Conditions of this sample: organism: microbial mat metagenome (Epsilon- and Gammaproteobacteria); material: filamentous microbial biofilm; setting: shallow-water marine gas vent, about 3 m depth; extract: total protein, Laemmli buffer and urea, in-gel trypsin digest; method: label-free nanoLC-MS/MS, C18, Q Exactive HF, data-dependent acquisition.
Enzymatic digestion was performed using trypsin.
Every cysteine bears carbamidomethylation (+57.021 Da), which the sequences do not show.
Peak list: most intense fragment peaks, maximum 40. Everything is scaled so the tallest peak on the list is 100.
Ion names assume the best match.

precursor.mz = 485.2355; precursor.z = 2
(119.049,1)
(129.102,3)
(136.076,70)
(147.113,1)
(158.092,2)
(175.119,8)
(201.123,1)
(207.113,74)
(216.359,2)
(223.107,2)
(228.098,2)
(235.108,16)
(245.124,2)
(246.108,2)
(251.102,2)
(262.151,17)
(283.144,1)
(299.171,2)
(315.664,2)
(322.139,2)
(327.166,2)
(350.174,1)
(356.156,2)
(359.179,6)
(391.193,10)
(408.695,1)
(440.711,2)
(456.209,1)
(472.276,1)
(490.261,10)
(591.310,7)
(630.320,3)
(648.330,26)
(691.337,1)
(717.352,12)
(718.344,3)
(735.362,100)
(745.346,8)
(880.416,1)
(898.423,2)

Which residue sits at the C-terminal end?
Arginine, R.

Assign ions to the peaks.
y1 +R (175.12), y2 +S (262.15), y3 +Q[Deamidated] (391.19), y4 +V (490.26), y5 +T (591.31), y6 +G (648.33), y7 +S (735.36), y8 +Y (898.42), b2 +AY (235.11), b3 +S (322.14), y1-NH3 (158.09), y2-NH3 (245.12), y6-H2O (630.32), y6-H2O++ (315.66), y7-H2O (717.35), y7-H2O++ (359.18), y8-H2O (880.42), y8-H2O++ (440.71), a2 (207.11), TV internal (201.12), YS-CO internal (223.11), SGT-H2O internal (228.10), SGT internal (246.11), YS internal (251.10), imm Y (136.08)

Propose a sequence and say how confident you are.
AYSGTVQ[Deamidated]SR (99%)

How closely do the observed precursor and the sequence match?
Using the theoretical m/z of 485.2354, one obtains an error of +0.1 ppm.

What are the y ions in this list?
y1, y2, y3, y4, y5, y6, y7 and y8.

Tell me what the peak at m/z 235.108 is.
The peak at m/z 235.108 belongs to b2, i.e. the first 2 residues (AY), charge 1+.